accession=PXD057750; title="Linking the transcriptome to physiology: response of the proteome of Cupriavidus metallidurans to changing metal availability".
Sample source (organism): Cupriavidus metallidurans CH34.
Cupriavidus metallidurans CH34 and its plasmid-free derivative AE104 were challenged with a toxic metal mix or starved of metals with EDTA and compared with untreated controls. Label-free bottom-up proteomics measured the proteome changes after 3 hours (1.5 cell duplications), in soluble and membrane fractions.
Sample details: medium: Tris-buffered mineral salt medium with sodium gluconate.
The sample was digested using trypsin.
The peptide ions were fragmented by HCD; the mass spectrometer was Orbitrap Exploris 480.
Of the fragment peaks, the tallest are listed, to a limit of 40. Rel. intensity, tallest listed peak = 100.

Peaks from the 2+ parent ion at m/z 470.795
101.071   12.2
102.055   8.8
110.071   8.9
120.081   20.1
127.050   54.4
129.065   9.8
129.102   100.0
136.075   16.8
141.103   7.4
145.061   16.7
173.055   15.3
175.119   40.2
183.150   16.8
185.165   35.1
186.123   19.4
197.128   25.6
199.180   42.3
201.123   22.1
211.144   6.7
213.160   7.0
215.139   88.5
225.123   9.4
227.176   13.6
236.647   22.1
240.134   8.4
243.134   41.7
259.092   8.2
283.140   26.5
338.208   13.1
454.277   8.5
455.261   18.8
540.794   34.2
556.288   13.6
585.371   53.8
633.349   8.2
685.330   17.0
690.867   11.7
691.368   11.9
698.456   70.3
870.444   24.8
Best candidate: EIILPTVR
Est. probability: 99%
Molecular formula: C43H77N11O12 | Theoretical neutral mass: 939.5753 Da | Intensity explained: 38% | Protein match: Phosphoribosylamine--glycine ligase (purD, Q1LQA6) | Species: Cupriavidus metallidurans | Residues the ladder does not order: E1-I2, P5-V7
Peak assignments: a2 (215.139); y6 (698.456); y5 (585.371); b2 (243.134); y1 (175.119); y4^2 (236.647); y4-17 (455.261); b3-18 (338.208); b2-18 (225.123); a1 (102.055); y4-18 (454.277)